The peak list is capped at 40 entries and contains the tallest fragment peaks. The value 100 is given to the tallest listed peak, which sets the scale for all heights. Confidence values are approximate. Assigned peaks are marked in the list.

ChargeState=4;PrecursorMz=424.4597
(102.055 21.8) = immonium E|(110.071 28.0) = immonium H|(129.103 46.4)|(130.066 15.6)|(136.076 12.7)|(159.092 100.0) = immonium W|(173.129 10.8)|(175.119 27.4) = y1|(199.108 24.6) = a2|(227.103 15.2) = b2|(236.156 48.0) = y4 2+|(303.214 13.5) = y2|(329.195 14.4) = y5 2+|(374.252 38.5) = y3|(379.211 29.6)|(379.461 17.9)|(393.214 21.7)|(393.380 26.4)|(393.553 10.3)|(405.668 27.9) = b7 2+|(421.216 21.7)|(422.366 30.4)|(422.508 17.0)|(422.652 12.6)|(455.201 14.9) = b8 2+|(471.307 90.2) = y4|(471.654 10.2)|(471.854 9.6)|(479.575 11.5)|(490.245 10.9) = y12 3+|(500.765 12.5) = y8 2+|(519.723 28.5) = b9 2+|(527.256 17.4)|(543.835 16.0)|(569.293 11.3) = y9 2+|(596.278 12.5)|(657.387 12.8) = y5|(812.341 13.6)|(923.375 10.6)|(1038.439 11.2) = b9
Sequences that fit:
1. PETETHDVEWPAKR (near certain)
Modified residues: none
Chemical formula: C74H111N21O25
Theoretical neutral mass: 1693.8060 Da
Mass error: +2.2 ppm
Bond coverage: 10 of 13
Observed mass: 1693.810 Da
Termini: one end was not made by the enzyme

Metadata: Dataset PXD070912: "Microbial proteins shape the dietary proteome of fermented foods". Recorded for this sample: material: tempeh; extract: SDS lysate, S-Trap tryptic peptides. Enzyme: trypsin. Measured on Orbitrap Exploris 480 (HCD).